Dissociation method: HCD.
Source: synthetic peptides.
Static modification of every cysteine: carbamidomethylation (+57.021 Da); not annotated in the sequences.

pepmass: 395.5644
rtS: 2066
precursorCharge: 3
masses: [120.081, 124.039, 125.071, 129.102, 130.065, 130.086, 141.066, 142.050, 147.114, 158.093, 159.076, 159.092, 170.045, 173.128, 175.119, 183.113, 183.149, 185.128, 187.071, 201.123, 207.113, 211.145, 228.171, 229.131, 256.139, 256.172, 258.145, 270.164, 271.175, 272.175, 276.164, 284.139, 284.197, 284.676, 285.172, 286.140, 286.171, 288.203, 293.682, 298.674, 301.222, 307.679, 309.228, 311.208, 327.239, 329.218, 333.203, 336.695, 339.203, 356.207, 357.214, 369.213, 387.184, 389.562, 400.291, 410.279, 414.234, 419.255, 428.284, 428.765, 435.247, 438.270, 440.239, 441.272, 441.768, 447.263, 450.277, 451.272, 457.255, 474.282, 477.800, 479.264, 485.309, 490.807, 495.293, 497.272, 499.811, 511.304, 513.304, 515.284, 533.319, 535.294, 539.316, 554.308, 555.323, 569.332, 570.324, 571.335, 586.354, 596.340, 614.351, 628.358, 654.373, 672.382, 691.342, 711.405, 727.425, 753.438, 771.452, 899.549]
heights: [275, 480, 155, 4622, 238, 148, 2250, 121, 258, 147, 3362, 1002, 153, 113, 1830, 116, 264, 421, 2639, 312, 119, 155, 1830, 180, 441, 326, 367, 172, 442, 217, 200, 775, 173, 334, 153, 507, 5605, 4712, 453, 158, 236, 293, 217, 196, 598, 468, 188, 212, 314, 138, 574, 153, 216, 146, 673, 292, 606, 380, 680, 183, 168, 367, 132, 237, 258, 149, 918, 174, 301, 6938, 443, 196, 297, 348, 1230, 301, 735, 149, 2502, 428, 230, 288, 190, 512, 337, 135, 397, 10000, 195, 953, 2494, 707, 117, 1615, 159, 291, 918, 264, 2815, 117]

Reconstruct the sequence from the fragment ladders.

The precursor at m/z 395.5644, charge 3+, has a neutral mass of 1183.671 Da.

From a start of water plus a proton (19.018), the y ions read from the C-terminal end:
y1 175.119: +156.101 = R
y2 288.203: +113.084 = L/I
y3 474.282: +186.079 = W
y4 571.335: +97.053 = P
y5 672.382: +101.047 = T
y6 771.452: +99.070 = V
y7 899.549: +128.097 = K
From the last y ion to the whole peptide (MH+): 285.13 = a gap that fits E + R, or V + W (order open)

b ladder from the N-terminus, baseline proton = 1.007:
b ion 187.071: +186.064 = a gap that fits W, or A + D, or E + G (order open)
b ion 286.140: +99.069 = V
b ion 414.234: +128.094 = K
b ion 513.304: +99.070 = V
b ion 614.351: +101.047 = T
b ion 711.405: +97.054 = P
Step from the final b ion to the whole peptide (MH+ - H2O): 455.26 = a gap, not read here

What the steps support is {186.064}VKVTPWLR; they leave the rest open. Mass does not tell L from I, so L stands for either.

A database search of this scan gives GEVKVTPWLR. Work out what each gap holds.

The gap of 186.064 is GE, calculated 186.064.
Peptide mass: 1183.671 Da (calculated).

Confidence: very high
Ion assignments: {"y1-NH3": 158.093, "a2": 159.076, "W immonium": 159.092, "internal-VT-CO": 173.128, "y1": 175.119, "internal-VT-H2O": 183.113, "b2": 187.071, "internal-VT": 201.123, "internal-VK": 228.171, "y3-NH3++": 229.131, "a3": 258.145, "y2-NH3": 271.175, "internal-PW": 284.139, "b3": 286.140, "y4++": 286.171, "y2": 288.203, "b6-H2O++": 298.674, "b6++": 307.679, "internal-KVT-H2O": 311.208, "internal-VKV": 327.239, "internal-KVT": 329.218, "y5++": 336.695, "internal-EVK-H2O": 339.203, "b7++": 356.207, "internal-EVK": 357.214, "prec-H2O+++": 389.562, "b4": 414.234, "internal-VKVT": 428.284, "b8-H2O++": 440.239, "y7-H2O++": 441.272, "y7-NH3++": 441.768, "y7++": 450.277, "y3-NH3": 457.255, "y3": 474.282, "a5": 485.309, "y8-H2O++": 490.807, "b5-H2O": 495.293, "b9-NH3++": 497.272, "y8++": 499.811, "b5": 513.304, "y4-NH3": 554.308, "y9-H2O++": 555.323, "y4": 571.335, "a6": 586.354, "b6-H2O": 596.340, "b6": 614.351, "y5-H2O": 654.373, "y5": 672.382, "b7": 711.405, "y6-H2O": 753.438, "y6": 771.452, "y7": 899.549}